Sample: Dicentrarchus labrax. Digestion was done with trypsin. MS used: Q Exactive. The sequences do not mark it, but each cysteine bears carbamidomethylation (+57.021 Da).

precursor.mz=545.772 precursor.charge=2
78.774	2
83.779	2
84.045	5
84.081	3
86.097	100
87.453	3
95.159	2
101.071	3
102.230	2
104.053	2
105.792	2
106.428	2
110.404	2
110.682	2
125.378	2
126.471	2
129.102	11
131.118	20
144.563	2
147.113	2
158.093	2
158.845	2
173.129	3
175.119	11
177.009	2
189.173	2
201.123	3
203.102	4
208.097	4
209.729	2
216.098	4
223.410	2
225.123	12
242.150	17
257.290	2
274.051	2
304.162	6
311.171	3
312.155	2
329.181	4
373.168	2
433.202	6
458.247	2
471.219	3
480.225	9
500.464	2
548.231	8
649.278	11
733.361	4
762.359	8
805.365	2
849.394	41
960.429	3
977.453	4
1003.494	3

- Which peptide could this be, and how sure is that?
  IQSLTDEER (99%)

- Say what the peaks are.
  84.045 is imm(E-H2O) | 86.097 is imm(L/I) | 101.071 is imm(Q) | 158.093 is y_1-NH3 | 173.129 is int. SL-CO | 175.119 is y_1 | 201.123 is int. SL | 216.098 is int. QS | 225.123 is b_2-NH3 | 242.150 is b_2 | 304.162 is y_2 | 311.171 is b_3-H2O | 312.155 is b_3-NH3 | 329.181 is b_3 | 373.168 is y_6-NH3++ | 433.202 is y_3 | 480.225 is y_8-H2O++ | 548.231 is y_4 | 649.278 is y_5 | 762.359 is y_6 | 849.394 is y_7 | 960.429 is y_8-NH3 | 977.453 is y_8

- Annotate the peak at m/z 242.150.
  The ion observed at m/z 242.150 is b_2. It represents the first 2 residues (IQ), charge 1+.

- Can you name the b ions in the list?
  b2 and b3.